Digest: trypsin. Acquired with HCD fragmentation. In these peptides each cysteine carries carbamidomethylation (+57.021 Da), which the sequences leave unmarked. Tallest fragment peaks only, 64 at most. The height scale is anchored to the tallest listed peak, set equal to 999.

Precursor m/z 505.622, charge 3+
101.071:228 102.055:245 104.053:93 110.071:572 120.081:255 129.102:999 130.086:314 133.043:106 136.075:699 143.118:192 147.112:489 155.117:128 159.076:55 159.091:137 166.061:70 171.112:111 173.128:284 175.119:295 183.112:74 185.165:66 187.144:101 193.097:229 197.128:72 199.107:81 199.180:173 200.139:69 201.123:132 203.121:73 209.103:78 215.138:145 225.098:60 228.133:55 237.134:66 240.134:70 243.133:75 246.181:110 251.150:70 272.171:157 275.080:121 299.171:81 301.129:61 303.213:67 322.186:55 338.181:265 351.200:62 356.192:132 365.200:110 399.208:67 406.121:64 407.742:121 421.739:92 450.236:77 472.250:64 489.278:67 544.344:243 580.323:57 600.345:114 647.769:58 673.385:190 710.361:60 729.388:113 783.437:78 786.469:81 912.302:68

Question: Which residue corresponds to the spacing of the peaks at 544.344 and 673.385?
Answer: Here the gap is 129.041, a match for glutamate (E) with its residue mass of 129.043.

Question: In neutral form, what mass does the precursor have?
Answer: Applying (m/z − 1.00728) × 3 yields 1513.844 Da.

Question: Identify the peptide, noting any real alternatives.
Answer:
1. TVRDKELEGLQVK, confident

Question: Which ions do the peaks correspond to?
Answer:
m/z 101.071: Q immonium
m/z 102.055: E immonium
m/z 129.102: y(1)-H2O
m/z 130.086: y(1)-NH3
m/z 147.112: y(1)
m/z 173.128: a(2)
m/z 183.112: b(2)-H2O
m/z 201.123: b(2)
m/z 246.181: y(2)
m/z 299.171: internal GLQ
m/z 356.192: b(6)-H2O²⁺
m/z 365.200: b(6)²⁺
m/z 421.739: b(7)²⁺
m/z 472.250: b(4)
m/z 544.344: y(5)
m/z 600.345: b(5)
m/z 673.385: y(6)
m/z 729.388: b(6)
m/z 786.469: y(7)